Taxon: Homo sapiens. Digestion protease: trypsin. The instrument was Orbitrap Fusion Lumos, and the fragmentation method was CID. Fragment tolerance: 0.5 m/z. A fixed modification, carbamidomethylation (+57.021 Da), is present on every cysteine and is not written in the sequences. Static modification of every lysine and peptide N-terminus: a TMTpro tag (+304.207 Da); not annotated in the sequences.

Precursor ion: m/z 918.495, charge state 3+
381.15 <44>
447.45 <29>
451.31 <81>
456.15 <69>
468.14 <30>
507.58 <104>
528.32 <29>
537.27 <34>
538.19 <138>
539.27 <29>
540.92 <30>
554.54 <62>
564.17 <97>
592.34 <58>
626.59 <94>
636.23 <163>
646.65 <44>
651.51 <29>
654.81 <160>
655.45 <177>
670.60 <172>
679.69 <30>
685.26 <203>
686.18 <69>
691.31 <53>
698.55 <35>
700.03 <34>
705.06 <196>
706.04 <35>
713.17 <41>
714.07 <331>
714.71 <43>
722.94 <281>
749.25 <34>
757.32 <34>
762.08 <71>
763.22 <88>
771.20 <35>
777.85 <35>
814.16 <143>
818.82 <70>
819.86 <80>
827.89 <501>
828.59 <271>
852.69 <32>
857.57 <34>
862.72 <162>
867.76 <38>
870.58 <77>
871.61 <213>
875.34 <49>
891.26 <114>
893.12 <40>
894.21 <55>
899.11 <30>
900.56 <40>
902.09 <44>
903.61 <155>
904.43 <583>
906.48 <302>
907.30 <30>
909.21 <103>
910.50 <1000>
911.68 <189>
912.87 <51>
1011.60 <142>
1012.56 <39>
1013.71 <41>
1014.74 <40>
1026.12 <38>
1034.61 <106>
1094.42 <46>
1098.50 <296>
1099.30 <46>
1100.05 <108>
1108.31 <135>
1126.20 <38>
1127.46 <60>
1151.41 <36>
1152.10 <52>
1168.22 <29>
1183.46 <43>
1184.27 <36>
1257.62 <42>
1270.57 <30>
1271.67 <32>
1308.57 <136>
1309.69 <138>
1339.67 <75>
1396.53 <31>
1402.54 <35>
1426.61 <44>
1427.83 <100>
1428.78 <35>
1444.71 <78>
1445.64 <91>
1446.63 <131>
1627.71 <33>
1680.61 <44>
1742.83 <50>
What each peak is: 451.31 (y1), 507.58 (b6++), 538.19 (y2), 539.27 (y2 isotope), 564.17 (b7++), 636.23 (b9++), 654.81 (y9++), 670.60 (b10-H2O++ or b10-NH3++), 685.26 (y3), 686.18 (y3 isotope), 698.55 (y10++), 714.07 (b11-H2O++), 722.94 (b11++), 814.16 (y13++), 827.89 (b13++), 862.72 (b14-H2O++ or b14-NH3++), 871.61 (b14++), 910.50 (y5), 911.68 (y5 isotope), 1011.60 (y6), 1012.56 (y6 isotope), 1034.61 (b17++), 1098.50 (y7), 1099.30 (y7 isotope), 1168.22 (y19++), 1183.46 (b8), 1184.27 (b8 isotope), 1270.57 (b9), 1308.57 (y9), 1309.69 (y9 isotope), 1426.61 (b11-H2O), 1444.71 (b11)
Proposed peptides:
#1 LTHNQDLGSSSPISTPQFSK picked at isotope +1 (90%)
Monoisotopic mass: 2751.4689 Da
Share of listed intensity explained: 51%
Bond coverage: 13 of 19
Source protein: Isoform 10 of Sorbin and SH3 domain-containing protein 2 (SORBS2, O94875-10)
Residues: 68-87